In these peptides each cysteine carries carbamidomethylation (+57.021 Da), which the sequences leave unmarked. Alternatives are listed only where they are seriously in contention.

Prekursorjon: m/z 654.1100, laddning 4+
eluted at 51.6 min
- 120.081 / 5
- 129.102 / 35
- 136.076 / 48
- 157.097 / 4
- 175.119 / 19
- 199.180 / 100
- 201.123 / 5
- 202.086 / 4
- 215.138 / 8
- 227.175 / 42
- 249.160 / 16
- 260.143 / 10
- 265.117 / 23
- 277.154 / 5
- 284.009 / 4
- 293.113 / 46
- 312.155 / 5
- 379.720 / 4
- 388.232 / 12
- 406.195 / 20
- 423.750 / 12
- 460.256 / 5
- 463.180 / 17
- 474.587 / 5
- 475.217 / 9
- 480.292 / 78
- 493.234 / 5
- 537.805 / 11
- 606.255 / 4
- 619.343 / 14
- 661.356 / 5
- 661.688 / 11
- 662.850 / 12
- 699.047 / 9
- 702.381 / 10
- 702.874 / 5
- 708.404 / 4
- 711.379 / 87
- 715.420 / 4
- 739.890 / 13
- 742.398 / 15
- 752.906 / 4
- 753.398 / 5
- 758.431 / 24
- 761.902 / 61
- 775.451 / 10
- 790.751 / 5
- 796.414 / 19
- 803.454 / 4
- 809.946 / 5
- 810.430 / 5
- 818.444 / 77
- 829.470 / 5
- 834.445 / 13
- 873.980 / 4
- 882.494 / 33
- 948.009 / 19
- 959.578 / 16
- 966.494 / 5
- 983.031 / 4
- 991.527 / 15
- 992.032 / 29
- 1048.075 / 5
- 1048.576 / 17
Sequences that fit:
- ILYELSMKLTPSYDLAPFRISR: 99%
PTMs: none
Chemical formula: C121H193N29O33S
Theoretical neutral mass: 2612.4036 Da
Share of listed intensity explained: 85%
Bonds covered: 15 of 21
Taxon: Homo sapiens
Peak labels: immonium F = 120.081, immonium Y = 136.076, y1+ = 175.119, a2+ = 199.180, int. LS = 201.123, int. LT = 215.138, b2+ = 227.175, int. LY-CO = 249.160, int. MK = 260.143, int. YE-CO = 265.117, int. LY = 277.154, int. YE = 293.113, y6-NH3++ = 379.720, y6++ = 388.232, int. LYE = 406.195, y7++ = 423.750, int. LSMK = 460.256, int. PSYD = 463.180, y12+++ = 474.587, y8++ = 480.292, y9++ = 537.805, y10++ = 619.343, y17+++ = 661.356, y17+++ isotope = 661.688, y11++ = 662.850, y18+++ = 699.047, y12-H2O++ = 702.381, y12-NH3++ = 702.874, y12++ = 711.379, y13-H2O++ = 752.906, y13-NH3++ = 753.398, y6-NH3+ = 758.431, y13++ = 761.902, y6+ = 775.451, y20+++ = 796.414, y14++ = 818.444, y7-NH3+ = 829.470, y15-NH3++ = 873.980, y15++ = 882.494, y16++ = 948.009, y8+ = 959.578, y17++ = 991.527, y17++ isotope = 992.032, y18++ = 1048.075

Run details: The material is from Homo sapiens. The digesting enzyme was trypsin. Fragmentation was done with HCD.